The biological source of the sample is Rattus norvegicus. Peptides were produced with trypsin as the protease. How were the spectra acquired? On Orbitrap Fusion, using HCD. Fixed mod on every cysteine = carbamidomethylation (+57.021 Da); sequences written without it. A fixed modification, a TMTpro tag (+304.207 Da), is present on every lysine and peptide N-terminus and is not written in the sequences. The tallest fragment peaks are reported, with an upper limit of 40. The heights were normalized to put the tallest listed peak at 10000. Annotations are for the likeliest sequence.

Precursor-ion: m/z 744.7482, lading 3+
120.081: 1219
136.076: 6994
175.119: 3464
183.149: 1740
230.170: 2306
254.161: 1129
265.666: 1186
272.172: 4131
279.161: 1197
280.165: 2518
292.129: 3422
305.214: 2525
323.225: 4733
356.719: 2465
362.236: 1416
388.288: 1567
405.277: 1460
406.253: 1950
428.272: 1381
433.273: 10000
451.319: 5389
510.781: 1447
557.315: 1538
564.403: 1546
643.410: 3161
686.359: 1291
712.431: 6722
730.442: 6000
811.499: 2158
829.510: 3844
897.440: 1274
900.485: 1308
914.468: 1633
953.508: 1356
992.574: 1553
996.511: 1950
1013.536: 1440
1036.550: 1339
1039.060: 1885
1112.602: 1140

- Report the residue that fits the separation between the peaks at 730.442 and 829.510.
  With a residue mass of 99.068, valine (V) matches the gap of 99.068.

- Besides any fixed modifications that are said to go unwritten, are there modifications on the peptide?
  No reportable modification.

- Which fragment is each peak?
  immonium Y at 136.076 | y_1 at 175.119 | y_2-H2O at 254.161 | y_2 at 272.172 | y_4++ at 279.161 | int YQ at 292.129 | tag ion at 305.214 | b_1 at 362.236 | a_2 at 405.277 | y_3 at 428.272 | b_2 at 433.273 | y_4 at 557.315 | b_4 at 643.410 | y_5 at 686.359 | b_5-H2O at 712.431 | b_5 at 730.442 | b_6-H2O at 811.499 | b_6 at 829.510 | y_7-NH3 at 897.440 | y_15++ at 900.485 | y_7 at 914.468 | b_7 at 992.574 | y_8-NH3 at 996.511 | y_8 at 1013.536 | y_9 at 1112.602

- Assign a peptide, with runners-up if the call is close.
  GAPISVYQVVVEEERPR (prob. 99%)

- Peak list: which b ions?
  b1, b2, b4, b5, b6 and b7.

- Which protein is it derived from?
  protein-tyrosine-phosphatase (Ptpru, F1MAG7), residues 619 to 635.

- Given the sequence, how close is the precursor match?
  The calculated m/z equals 744.7484; accordingly, the error equals -0.3 ppm.